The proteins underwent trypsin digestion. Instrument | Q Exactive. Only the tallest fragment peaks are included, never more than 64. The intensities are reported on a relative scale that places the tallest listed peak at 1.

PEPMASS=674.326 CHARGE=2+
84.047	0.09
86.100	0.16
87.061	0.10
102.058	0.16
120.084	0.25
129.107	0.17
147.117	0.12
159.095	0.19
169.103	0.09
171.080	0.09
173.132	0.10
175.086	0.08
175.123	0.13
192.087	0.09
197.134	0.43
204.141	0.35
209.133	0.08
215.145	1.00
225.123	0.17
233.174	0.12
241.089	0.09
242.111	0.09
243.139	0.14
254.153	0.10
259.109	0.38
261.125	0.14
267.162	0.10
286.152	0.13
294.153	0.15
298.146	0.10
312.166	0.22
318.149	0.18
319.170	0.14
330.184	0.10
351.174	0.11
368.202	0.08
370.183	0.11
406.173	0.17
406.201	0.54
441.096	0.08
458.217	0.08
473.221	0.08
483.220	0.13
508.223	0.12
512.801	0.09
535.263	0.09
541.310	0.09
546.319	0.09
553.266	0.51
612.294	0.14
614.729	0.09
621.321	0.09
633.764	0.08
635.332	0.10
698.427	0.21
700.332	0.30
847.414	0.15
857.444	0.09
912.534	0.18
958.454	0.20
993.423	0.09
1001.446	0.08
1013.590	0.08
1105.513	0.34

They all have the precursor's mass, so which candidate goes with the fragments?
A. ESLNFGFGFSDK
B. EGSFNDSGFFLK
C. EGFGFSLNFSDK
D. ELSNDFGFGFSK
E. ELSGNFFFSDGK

Option E: ELSGNFFFSDGK. Tally of matched b and y ions: 3 for A, 1 for B, 1 for C, 4 for D and 9 for E.

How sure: very strong
Peak identities: 147.117 -> y1, 204.141 -> y2, 319.170 -> y3, 406.201 -> y4, 553.266 -> y5, 700.332 -> y6, 847.414 -> y7, 1105.513 -> y10, 243.139 -> b2, 330.184 -> b3, 129.107 -> y1-H2O, 535.263 -> y5-H2O, 1001.446 -> y9-NH3, 225.123 -> b2-H2O, 312.166 -> b3-H2O, 483.220 -> b5-H2O, 102.058 -> a1, 215.145 -> a2, 259.109 -> int SGN, 84.047 -> immonium E-H2O, 86.100 -> immonium L/I, 120.084 -> immonium F